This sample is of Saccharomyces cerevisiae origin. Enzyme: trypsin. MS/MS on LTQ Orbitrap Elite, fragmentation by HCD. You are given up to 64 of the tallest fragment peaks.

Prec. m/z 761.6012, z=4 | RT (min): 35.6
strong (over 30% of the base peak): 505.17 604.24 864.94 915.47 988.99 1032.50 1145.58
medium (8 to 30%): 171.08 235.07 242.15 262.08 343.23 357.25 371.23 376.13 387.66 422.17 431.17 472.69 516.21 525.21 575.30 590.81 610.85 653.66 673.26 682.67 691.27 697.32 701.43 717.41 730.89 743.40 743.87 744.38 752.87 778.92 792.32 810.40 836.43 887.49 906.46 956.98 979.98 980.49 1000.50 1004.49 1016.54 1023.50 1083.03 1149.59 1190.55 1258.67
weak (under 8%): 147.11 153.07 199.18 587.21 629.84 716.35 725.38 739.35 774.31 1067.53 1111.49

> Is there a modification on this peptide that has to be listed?
Yes: oxidation on M1 and oxidation on M11.

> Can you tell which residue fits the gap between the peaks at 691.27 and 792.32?
The match is threonine (T): gap 101.05, residue mass 101.05.

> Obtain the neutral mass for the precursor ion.
M = (m/z − 1.00728) × 4 = 3042.376 Da.

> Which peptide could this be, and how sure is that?
M(ox)NNEVSTSTSM(ox)TGDANLLEEGETSRPLK - 99%

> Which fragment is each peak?
147.11 → y1 +K
357.25 → y3 +PL
701.43 → y6 +TSR
887.49 → y8 +GE
1016.54 → y9 +E
1145.58 → y10 +E
1258.67 → y11 +L
629.84 → y11++
743.40 → y13++ +NL
778.92 → y14++ +A
836.43 → y15++ +D
864.94 → y16++ +G
915.47 → y17++ +T
988.99 → y18++ +M(ox)
1032.50 → y19++ +S
1083.03 → y20++ +T
262.08 → b2 +M(ox)N
376.13 → b3 +N
505.17 → b4 +E
604.24 → b5 +V
691.27 → b6 +S
792.32 → b7 +T
906.46 → y17-H2O++
956.98 → y18-CH4SO++
979.98 → y18-H2O++
1000.50 → y19-CH4SO++
1023.50 → y19-H2O++
587.21 → b5-NH3
673.26 → b6-H2O
774.31 → b7-H2O
235.07 → internal SM(ox)

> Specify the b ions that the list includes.
b2, b3, b4, b5, b6 and b7.

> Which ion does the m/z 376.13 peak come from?
m/z 376.13 is b3: the first 3 residues (MNN), charge 1+.

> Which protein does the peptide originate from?
SWI/SNF complex subunit SWI3 (SWI3, P32591), residues 488 to 515.

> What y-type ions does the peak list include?
y1, y3, y6, y8, y9, y10, y11, y13, y14, y15, y16, y17, y18, y19 and y20.